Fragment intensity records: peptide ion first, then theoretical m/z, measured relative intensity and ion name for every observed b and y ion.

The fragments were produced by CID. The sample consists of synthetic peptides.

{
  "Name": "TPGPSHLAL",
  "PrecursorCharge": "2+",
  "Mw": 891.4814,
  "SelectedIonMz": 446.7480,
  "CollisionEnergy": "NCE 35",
  "ms2": [[132.1019,3,"y1"],[199.1077,8,"b2"],[203.1390,12,"y2"],[256.1292,2,"b3"],[289.1401,2,"b6^2"],[316.2231,5,"y3"],[345.6821,30,"b7^2"],[347.6978,18,"y7^2"],[353.1819,1,"b4"],[381.2007,100,"b8^2"],[396.2242,47,"y8^2"],[577.2729,10,"b6"],[637.3668,5,"y6"],[690.3569,19,"b7"],[694.3882,19,"y7"],[761.3940,12,"b8"],[791.4410,2,"y8"]]
}

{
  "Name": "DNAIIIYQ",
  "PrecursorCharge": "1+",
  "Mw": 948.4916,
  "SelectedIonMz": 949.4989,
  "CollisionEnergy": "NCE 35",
  "ms2": [[301.1143,6,"b3"],[310.1397,2,"y2"],[414.1983,13,"b4"],[423.2238,3,"y3"],[527.2824,37,"b5"],[536.3079,11,"y4"],[640.3665,59,"b6"],[649.3920,2,"y5"],[720.4291,1,"y6"],[803.4298,100,"b7"],[834.4720,3,"y7"]]
}

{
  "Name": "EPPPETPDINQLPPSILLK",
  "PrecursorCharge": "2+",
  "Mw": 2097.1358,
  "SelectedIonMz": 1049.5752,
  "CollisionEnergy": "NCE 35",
  "ms2": [[324.1554,2,"b3"],[373.2809,3,"y3"],[550.2507,2,"b5"],[651.2985,3,"b6"],[670.4498,4,"y6"],[724.4296,2,"y13^2"],[767.5026,100,"y7"],[774.9534,3,"y14^2"],[880.5866,11,"y8"],[888.0011,2,"y16^2"],[936.5275,68,"y17^2"],[976.4622,5,"b9"],[985.0539,11,"y18^2"],[1008.6452,11,"y9"],[1122.6881,11,"y10"],[1235.7722,4,"y11"],[1331.6478,9,"b12"],[1447.8519,42,"y13"],[1525.7533,2,"b14"],[1548.8995,10,"y14"],[1774.9949,5,"y16"],[1838.9535,2,"b17"]]
}

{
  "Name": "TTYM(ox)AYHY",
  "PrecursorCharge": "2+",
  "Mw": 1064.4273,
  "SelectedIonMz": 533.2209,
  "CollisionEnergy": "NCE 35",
  "ms2": [[182.0812,4,"y1"],[203.1026,23,"b2"],[319.1401,15,"y2"],[366.1660,3,"b3"],[432.1733,88,"y6^2"],[442.6840,13,"b7^2"],[482.2034,23,"y3"],[513.2014,10,"b4"],[553.2405,23,"y4"],[584.2385,4,"b5"],[700.2759,30,"y5"],[747.3018,5,"b6"],[863.3392,100,"y6"],[884.3607,7,"b7"],[964.3869,3,"y7"]]
}

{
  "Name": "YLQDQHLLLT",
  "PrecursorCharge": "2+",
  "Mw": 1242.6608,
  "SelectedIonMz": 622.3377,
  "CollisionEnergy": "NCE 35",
  "ms2": [[233.1496,10,"y2"],[277.1547,4,"b2"],[405.2133,4,"b3"],[449.7245,2,"b7^2"],[459.3177,1,"y4"],[484.2640,5,"y8^2"],[506.2665,39,"b8^2"],[520.2402,5,"b4"],[540.8060,4,"y9^2"],[562.8086,100,"b9^2"],[596.3766,6,"y5"],[648.2988,2,"b5"],[724.4352,2,"y6"],[785.3577,3,"b6"],[839.4622,7,"y7"],[898.4418,5,"b7"],[967.5208,11,"y8"],[1011.5258,45,"b8"],[1124.6099,5,"b9"]]
}

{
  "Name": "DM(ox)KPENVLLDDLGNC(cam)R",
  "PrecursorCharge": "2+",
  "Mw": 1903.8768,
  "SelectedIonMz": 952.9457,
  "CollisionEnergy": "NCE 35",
  "ms2": [[472.2313,1,"b8^2"],[481.7216,1,"y8^2"],[488.2173,1,"b4"],[506.2140,7,"y4"],[528.7733,2,"b9^2"],[617.2599,4,"b5"],[619.2980,28,"y5"],[644.8193,2,"y11^2"],[700.3423,1,"b12^2"],[731.3029,3,"b6"],[734.3250,22,"y6"],[757.8670,22,"y13^2"],[821.9145,17,"y14^2"],[830.3713,4,"b7"],[849.3519,12,"y7"],[895.4322,100,"y15^2"],[962.4360,9,"y8"],[1056.5394,6,"b9"],[1075.5200,15,"y9"],[1171.5664,12,"b10"],[1174.5885,9,"y10"],[1286.5933,13,"b11"],[1288.6315,6,"y11"],[1399.6774,2,"b12"],[1514.7268,31,"y13"]]
}

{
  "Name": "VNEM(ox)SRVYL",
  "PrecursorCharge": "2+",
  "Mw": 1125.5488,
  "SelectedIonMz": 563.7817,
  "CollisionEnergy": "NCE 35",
  "ms2": [[214.1186,8,"b2"],[295.1652,39,"y2"],[343.1612,4,"b3"],[367.1685,3,"b6^2"],[394.2336,6,"y3"],[416.7027,13,"b7^2"],[457.2260,7,"y7^2"],[490.1966,30,"b4"],[498.2344,100,"b8^2"],[514.2475,9,"y8^2"],[550.3348,5,"y4"],[637.3668,13,"y5"],[733.3298,22,"b6"],[784.4022,12,"y6"],[832.3982,74,"b7"],[913.4448,27,"y7"],[995.4615,10,"b8"],[1027.4877,3,"y8"]]
}

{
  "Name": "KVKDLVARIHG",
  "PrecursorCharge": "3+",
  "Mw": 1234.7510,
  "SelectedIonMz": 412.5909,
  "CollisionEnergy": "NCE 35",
  "ms2": [[213.0982,7,"y2"],[228.1707,3,"b2"],[277.1639,3,"y5^2"],[326.1823,7,"y3"],[342.2262,7,"b6^2"],[356.2656,3,"b3"],[383.2401,76,"y7^2"],[440.7536,8,"y8^2"],[455.7953,5,"b8^2"],[471.2926,10,"b4"],[482.2834,7,"y4"],[504.8011,42,"y9^2"],[512.3373,7,"b9^2"],[553.3205,36,"y5"],[554.3353,100,"y10^2"],[580.8668,5,"b10^2"],[584.3766,2,"b5"],[652.3889,7,"y6"],[765.4730,3,"y7"],[880.4999,5,"y8"]]
}

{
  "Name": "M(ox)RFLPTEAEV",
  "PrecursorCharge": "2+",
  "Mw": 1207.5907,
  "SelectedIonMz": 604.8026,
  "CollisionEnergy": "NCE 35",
  "ms2": [[247.1288,2,"y2"],[318.1660,2,"y3"],[446.2233,3,"b7^2"],[481.7419,14,"b8^2"],[546.2631,100,"b9^2"],[564.2963,22,"b4"],[645.3090,15,"y6"],[762.3967,2,"b6"],[891.4393,6,"b7"],[962.4764,11,"b8"],[1091.5190,3,"b9"]]
}

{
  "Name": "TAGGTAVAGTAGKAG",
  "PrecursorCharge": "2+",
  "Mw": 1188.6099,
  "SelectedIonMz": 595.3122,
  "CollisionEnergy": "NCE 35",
  "ms2": [[173.0921,1,"b2"],[230.1135,3,"b3"],[275.1714,4,"y3"],[287.1350,1,"b4"],[332.1928,12,"y4"],[366.2060,4,"y9^2"],[388.1827,4,"b5"],[403.2299,14,"y5"],[459.2198,6,"b6"],[480.7591,5,"y12^2"],[504.2776,8,"y6"],[509.2698,10,"y13^2"],[522.2776,35,"b13^2"],[544.7884,4,"y14^2"],[558.2882,100,"b7"],[561.2991,27,"y7"],[629.3253,12,"b8"],[632.3362,38,"y8"],[686.3468,4,"b9"],[731.4046,32,"y9"],[787.3945,6,"b10"],[802.4418,19,"y10"],[858.4316,9,"b11"],[903.4894,4,"y11"],[915.4531,6,"b12"],[960.5109,4,"y12"],[1017.5323,17,"y13"],[1043.5480,12,"b13"]]
}

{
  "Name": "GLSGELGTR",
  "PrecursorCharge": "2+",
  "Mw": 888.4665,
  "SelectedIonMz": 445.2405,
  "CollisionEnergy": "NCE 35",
  "ms2": [[171.1128,20,"b2"],[175.1190,4,"y1"],[258.1448,11,"b3"],[276.1666,7,"y2"],[315.1663,3,"b4"],[333.1881,38,"y3"],[360.1878,39,"y7^2"],[416.7298,4,"y8^2"],[557.2930,24,"b6"],[575.3148,6,"y5"],[614.3144,5,"b7"],[632.3362,21,"y6"],[715.3621,2,"b8"],[719.3682,100,"y7"]]
}

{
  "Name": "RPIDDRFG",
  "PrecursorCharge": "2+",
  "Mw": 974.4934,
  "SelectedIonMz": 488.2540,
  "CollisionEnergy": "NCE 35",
  "ms2": [[223.1077,5,"y2"],[254.1611,5,"b2"],[367.2452,7,"b3"],[377.2037,30,"b6^2"],[379.2088,73,"y3"],[410.2034,14,"y7^2"],[450.7379,9,"b7^2"],[482.2722,100,"b4"],[494.2358,73,"y4"],[597.2991,38,"b5"],[609.2627,7,"y5"],[722.3468,5,"y6"],[819.3995,32,"y7"]]
}

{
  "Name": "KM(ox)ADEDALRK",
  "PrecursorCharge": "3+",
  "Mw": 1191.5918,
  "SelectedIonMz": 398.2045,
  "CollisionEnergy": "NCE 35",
  "ms2": [[147.1128,5,"y1"],[208.6526,5,"y3^2"],[244.1712,100,"y4^2"],[276.1376,17,"b2"],[296.1258,2,"b5^2"],[301.6847,48,"y5^2"],[303.2139,10,"y2"],[353.6393,17,"b6^2"],[366.2060,71,"y6^2"],[389.1578,5,"b7^2"],[416.2980,33,"y3"],[423.7194,5,"y7^2"],[445.6998,2,"b8^2"],[459.2380,17,"y8^2"],[462.2017,29,"b4"],[487.3351,17,"y4"],[523.7504,17,"b9^2"],[532.7557,83,"y9^2"],[591.2443,12,"b5"],[602.3621,5,"y5"],[706.2712,29,"b6"]]
}